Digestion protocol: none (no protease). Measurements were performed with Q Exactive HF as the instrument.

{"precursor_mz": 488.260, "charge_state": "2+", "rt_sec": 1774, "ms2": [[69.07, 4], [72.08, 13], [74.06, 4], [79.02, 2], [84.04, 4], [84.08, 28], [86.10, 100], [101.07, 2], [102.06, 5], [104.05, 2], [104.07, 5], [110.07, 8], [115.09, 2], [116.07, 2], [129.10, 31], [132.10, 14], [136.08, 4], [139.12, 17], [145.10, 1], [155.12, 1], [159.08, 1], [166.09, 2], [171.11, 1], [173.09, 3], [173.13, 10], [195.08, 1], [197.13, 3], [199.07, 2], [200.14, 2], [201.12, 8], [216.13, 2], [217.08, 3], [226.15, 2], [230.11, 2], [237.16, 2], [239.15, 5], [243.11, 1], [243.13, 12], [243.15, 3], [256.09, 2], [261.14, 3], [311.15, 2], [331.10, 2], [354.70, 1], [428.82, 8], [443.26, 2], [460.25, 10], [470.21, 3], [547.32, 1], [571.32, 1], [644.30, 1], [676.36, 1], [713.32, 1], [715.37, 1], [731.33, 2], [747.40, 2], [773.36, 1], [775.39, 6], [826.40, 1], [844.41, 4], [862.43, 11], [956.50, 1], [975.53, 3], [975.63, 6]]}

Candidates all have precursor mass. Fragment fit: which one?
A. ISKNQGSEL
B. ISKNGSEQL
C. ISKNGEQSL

ISKNQGSEL, labeled A. Matches among the b and y ions: 9 for A, 6 for B and 6 for C.

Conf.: very high
Fragment matches: immonium E-H2O = 84.04, immonium K-NH3 = 84.08, immonium L/I = 86.10, immonium Q = 101.07, immonium E = 102.06, y(1) = 132.10, a(2) = 173.13, internal SE-H2O = 199.07, b(2) = 201.12, internal SK = 216.13, internal SE = 217.08, internal NQ = 243.11, y(2)-H2O = 243.13, y(2) = 261.14, b(4) = 443.26, b(5) = 571.32, b(7) = 715.37, y(7) = 775.39, b(8)-H2O = 826.40, b(8) = 844.41, y(8) = 862.43